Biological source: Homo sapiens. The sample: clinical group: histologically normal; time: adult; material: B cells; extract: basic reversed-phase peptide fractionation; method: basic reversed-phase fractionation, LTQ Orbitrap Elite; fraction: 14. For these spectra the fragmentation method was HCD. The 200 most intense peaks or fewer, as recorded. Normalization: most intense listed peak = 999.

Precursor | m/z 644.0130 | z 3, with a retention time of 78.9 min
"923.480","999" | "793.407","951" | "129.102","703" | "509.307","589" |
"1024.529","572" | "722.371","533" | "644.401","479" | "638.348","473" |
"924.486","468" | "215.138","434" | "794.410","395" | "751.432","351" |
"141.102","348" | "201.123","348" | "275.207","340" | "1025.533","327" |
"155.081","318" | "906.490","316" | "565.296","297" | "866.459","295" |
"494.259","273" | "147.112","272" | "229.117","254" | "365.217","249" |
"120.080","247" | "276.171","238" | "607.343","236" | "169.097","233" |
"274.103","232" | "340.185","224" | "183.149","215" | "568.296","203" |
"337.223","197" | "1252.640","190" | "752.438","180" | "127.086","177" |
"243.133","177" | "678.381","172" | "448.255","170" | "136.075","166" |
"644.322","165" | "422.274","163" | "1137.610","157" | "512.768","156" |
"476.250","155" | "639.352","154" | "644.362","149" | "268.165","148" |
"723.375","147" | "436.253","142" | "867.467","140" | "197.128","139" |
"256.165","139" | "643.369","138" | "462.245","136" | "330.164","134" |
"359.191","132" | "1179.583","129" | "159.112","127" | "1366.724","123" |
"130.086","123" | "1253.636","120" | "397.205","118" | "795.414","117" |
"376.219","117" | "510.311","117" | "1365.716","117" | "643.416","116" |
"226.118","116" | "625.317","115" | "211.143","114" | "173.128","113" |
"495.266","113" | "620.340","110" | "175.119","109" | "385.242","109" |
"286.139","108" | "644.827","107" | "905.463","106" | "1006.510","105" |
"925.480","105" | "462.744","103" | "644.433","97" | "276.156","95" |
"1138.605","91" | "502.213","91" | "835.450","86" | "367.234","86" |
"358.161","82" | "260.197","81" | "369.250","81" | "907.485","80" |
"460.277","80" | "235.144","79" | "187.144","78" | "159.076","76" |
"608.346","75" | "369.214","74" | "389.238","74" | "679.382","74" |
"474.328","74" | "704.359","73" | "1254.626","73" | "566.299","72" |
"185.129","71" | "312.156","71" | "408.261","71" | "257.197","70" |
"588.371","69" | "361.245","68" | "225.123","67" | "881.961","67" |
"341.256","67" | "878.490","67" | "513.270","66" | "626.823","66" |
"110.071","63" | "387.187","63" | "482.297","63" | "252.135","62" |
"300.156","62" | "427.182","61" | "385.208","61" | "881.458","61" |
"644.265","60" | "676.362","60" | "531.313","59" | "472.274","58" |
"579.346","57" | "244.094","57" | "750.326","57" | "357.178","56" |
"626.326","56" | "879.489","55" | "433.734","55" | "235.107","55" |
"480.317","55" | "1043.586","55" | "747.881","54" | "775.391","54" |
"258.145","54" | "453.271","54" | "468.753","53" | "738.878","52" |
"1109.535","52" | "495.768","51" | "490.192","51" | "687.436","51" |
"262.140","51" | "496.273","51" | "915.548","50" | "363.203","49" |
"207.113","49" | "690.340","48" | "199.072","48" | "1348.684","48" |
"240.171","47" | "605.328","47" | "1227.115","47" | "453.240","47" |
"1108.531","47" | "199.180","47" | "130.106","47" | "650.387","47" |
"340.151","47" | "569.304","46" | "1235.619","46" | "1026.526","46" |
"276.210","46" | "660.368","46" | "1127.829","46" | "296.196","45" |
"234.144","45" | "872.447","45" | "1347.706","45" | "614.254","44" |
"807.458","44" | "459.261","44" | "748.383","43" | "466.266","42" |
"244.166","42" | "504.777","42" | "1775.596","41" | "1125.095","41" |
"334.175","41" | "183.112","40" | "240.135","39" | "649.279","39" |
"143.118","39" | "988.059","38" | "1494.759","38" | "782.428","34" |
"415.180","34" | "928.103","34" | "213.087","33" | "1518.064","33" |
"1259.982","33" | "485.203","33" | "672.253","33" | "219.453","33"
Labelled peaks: 120.080 -> immonium F; 127.086 -> int. PG-CO; 129.102 -> y1-H2O+; 130.086 -> y1-NH3+; 130.106 -> y1-H2O+ isotope; 141.102 -> a2+; 147.112 -> y1+; 155.081 -> int. PG; 159.076 -> int. TG; 169.097 -> b2+; 183.149 -> int. PL-CO; 187.144 -> int. LT-CO; 197.128 -> int. LT-H2O; 201.123 -> int. LD-CO; 207.113 -> int. SF-CO; 211.143 -> int. PL; 215.138 -> int. LT; 225.123 -> int. LE-H2O; 226.118 -> b3+; 229.117 -> int. LD; 235.107 -> int. SF; 243.133 -> int. LE; 252.135 -> int. PGP; 257.197 -> y2-H2O+; 268.165 -> int. GPL; 274.103 -> int. TGD; 275.207 -> y2+; 276.171 -> int. FK; 276.210 -> y2+ isotope; 286.139 -> int. GDL; 312.156 -> int. DLT-H2O; 330.164 -> int. DLT; 340.151 -> int. ELD-H2O; 340.185 -> int. PLE; 358.161 -> int. ELD; 363.203 -> int. SFK; 365.217 -> int. PGPL; 376.219 -> y6++; 387.187 -> int. DLTG; 397.205 -> int. GPLE; 408.261 -> a5+; 415.180 -> int. GDLE; 422.274 -> y3+; 433.734 -> y7++; 436.253 -> b5+; 453.240 -> y8-H2O++; 453.271 -> int. PLEL; 462.245 -> y8++; 462.744 -> y8++ isotope; 494.259 -> int. PGPLE; 495.266 -> int. PGPLE isotope; 496.273 -> int. PGPLE 2nd isotope; 509.307 -> y4+; 510.311 -> y4+ isotope; 512.768 -> y9++; 513.270 -> y9++ isotope; 565.296 -> b6+; 566.299 -> b6+ isotope; 568.296 -> int. PLELD; 569.304 -> int. PLELD isotope; 607.343 -> int. PGPLEL; 608.346 -> int. PGPLEL isotope; 620.340 -> y5-H2O+; 626.823 -> y11++; 638.348 -> y5+; 639.352 -> y5+ isotope; 650.387 -> a7+; 660.368 -> b7-H2O+; 678.381 -> b7+; 679.382 -> b7+ isotope; 738.878 -> y13-H2O++; 747.881 -> y13++; 748.383 -> y13++ isotope; 751.432 -> y6+; 752.438 -> y6+ isotope; 775.391 -> b8-H2O+; 793.407 -> b8+; 794.410 -> b8+ isotope; 795.414 -> b8+ 2nd isotope; 866.459 -> y7+; 867.467 -> y7+ isotope; 878.490 -> a9+; 879.489 -> a9+ isotope; 881.458 -> y16++; 881.961 -> y16++ isotope; 905.463 -> y8-H2O+; 906.490 -> b9+; 923.480 -> y8+; 924.486 -> y8+ isotope; 1006.510 -> y9-H2O+; 1024.529 -> y9+; 1025.533 -> y9+ isotope; 1137.610 -> y10+; 1138.605 -> y10+ isotope; 1179.583 -> b12+; 1235.619 -> y11-NH3+; 1252.640 -> y11+; 1253.636 -> y11+ isotope; 1347.706 -> y12-H2O+; 1348.684 -> y12-NH3+; 1365.716 -> y12+; 1366.724 -> y12+ isotope; 1494.759 -> y13+
Putative peptide: APGPLELDLTGDLESFKK
Assignment confidence: near certain
Other contenders: nothing close
PTMs: none
Theoretical neutral mass: 1929.0095 Da
Precursor mass error: +4.0 ppm
Explained intensity: 70%
Bonds covered: 15 of 17
Species: Homo sapiens
Measured neutral mass: 1929.017 Da